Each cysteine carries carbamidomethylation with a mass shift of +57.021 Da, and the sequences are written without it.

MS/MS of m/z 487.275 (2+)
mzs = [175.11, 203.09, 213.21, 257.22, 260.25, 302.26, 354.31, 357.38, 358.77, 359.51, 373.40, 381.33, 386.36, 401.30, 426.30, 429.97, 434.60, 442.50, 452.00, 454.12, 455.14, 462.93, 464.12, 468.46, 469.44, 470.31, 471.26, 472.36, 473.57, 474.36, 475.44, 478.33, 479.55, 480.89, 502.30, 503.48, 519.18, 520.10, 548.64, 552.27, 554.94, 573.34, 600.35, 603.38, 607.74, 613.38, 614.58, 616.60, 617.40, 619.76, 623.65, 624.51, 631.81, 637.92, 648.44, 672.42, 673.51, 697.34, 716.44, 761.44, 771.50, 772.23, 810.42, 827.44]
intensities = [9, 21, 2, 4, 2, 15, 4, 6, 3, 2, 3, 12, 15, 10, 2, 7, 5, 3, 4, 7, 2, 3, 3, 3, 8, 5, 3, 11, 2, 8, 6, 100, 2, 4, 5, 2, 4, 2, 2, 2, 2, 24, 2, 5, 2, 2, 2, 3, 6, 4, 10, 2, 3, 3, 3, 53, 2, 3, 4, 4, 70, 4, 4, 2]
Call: AMVVTDPLK
Estimated confidence: 0.99
Modifications: none | Matched intensity: 68% | Bond coverage: 7 of 8 | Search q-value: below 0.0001 | Observed mass: 972.535 Da
Fragment annotation: a(2) at 175.11, b(2) at 203.09, y(2) at 260.25, b(3) at 302.26, y(3) at 357.38, y(7)(2+) at 386.36, b(4) at 401.30, y(4) at 472.36, a(5) at 474.36, precursor-H2O(2+) at 478.33, b(5) at 502.30, b(5) M+1 at 503.48, y(5) at 573.34, b(6) at 617.40, y(6) at 672.42, y(6) M+1 at 673.51, y(7) at 771.50, b(8) at 827.44

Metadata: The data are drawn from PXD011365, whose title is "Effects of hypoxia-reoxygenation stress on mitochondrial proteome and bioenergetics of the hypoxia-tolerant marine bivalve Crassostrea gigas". The sample comes from Magallana gigas. Conditions of this sample: material: gill mitochondria; extract: phosphoprotein-enriched mitochondrial proteins. The peptides result from digestion with trypsin. The fragment scans are low resolution (about ±0.5 m/z).